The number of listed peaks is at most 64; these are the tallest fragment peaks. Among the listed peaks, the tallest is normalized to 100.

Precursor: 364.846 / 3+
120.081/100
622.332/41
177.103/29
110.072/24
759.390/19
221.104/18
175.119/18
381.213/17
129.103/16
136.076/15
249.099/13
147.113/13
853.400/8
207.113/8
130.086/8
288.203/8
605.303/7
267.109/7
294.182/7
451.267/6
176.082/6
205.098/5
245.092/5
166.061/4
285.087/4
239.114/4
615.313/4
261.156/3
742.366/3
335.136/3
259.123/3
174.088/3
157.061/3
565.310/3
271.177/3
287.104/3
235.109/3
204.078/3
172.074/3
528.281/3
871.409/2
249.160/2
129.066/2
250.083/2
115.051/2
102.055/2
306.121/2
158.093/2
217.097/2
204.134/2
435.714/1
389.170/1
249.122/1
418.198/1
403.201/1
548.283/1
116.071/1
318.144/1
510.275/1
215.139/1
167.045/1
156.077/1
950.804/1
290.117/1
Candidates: {"GFEHGNYIR": "99%"}
Mods: none
Theoretical neutral mass: 1091.5148 Da
Intensity explained: 65%
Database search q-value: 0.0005
Neutral mass: 1091.516 Da
Order taken from the database: G1-F2
Matched peaks: 102.055 = imm. E, 110.072 = imm. H, 120.081 = imm. F, 136.076 = imm. Y, 158.093 = y1-NH3, 172.074 = int GN, 175.119 = y1, 177.103 = a2, 205.098 = b2, 239.114 = int EH-CO, 249.099 = int EH-H2O, 267.109 = int EH, 271.177 = y2-NH3, 288.203 = y2, 335.136 = int GNY, 435.714 = y7-H2O++, 451.267 = y3, 548.283 = y4-NH3, 565.310 = y4, 605.303 = y5-NH3, 622.332 = y5, 742.366 = y6-NH3, 759.390 = y6, 871.409 = y7-NH3

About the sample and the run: Sample details: organism: Treponema pedis; material: cell pellet. Protease: trypsin. What were the spectra measured on? Q Exactive.